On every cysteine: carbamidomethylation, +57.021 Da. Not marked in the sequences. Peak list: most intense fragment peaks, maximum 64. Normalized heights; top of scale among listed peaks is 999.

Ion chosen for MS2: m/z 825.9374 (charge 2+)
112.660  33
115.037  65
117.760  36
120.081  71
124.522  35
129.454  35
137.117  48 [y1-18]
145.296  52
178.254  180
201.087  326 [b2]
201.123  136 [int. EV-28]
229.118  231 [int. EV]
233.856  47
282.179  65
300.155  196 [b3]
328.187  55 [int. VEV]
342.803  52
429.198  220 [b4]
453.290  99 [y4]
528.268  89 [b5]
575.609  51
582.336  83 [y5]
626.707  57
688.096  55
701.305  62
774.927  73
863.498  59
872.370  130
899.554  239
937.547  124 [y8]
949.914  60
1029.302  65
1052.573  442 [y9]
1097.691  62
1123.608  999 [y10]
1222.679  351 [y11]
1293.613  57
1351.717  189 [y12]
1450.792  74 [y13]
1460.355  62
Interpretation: AEVEVADELLENLAK[Label:13C(6)15N(2)] - near certain, 99%
Mods: a heavy SILAC label on K15; Precursor mass error: -0.1 ppm; Matched intensity: 68%; Bond coverage: 8 of 14; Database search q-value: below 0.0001; Protein match: Golgi to ER traffic protein 4 homolog (GET4, Q7L5D6); Residues: 96-110; Protein's organism: Homo sapiens; Neutral mass: 1649.860 Da

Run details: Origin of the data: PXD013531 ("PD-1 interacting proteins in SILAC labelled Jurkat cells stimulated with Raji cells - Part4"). The sample material stems from Homo sapiens. Conditions of this sample: strain: Jurkat T cells with heavy-labelled Raji B cells; material: PD-1-OST affinity-purified complexes from cell lysate; extract: Strep-Tactin affinity purification. Digestion protease: trypsin. MS used: Orbitrap Fusion Lumos. Fragment m/z values are singly charged equivalents where a charge could be assigned, and as recorded otherwise.